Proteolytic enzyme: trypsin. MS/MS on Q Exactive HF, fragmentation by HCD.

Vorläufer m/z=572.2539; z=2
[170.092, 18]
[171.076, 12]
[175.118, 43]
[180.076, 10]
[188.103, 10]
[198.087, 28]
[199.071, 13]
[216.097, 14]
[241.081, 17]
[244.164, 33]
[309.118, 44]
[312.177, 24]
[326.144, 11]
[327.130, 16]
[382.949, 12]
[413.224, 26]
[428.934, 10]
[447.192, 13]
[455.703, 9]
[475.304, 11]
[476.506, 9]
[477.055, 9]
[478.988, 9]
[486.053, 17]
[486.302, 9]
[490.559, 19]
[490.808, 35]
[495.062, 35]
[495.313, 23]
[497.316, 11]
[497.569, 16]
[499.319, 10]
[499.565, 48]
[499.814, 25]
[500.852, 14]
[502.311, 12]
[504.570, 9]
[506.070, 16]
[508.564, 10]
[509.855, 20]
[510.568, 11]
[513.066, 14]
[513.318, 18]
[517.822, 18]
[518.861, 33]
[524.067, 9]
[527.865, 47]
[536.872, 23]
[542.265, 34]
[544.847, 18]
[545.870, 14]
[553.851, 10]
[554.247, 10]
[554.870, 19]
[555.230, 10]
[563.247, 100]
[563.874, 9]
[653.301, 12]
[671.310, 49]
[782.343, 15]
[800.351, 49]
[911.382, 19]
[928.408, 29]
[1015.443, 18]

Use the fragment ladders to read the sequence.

Since the precursor at m/z 572.2539 has charge 2+, its neutral mass is 1142.493 Da.

The y series is read from the C-terminus and starts from water plus a proton (19.018):
y1 175.118: +156.100 = R
y2 312.177: +137.059 = H
y3 413.224: +101.047 = T
y4 542.265: +129.041 = E
y5 671.310: +129.045 = E
y6 800.351: +129.041 = E
y7 928.408: +128.057 = Q
y8 1015.443: +87.035 = S
Delta (MH+ - last y): 128.06 = Q

The matched sequence, QSQEEETHR, has a theoretical mass of 1142.495 Da.

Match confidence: 0.99
Matched peaks: 175.118 -> y1 +R, 312.177 -> y2 +H, 413.224 -> y3 +T, 542.265 -> y4 +E, 671.310 -> y5 +E, 800.351 -> y6 +E, 928.408 -> y7 +Q, 1015.443 -> y8 +S, 216.097 -> b2 +QS, 653.301 -> y5-H2O, 782.343 -> y6-H2O, 911.382 -> y7-NH3, 455.703 -> y7-H2O^2, 198.087 -> b2-H2O, 199.071 -> b2-NH3, 326.144 -> b3-H2O, 327.130 -> b3-NH3, 188.103 -> a2, 563.247 -> parent-H2O^2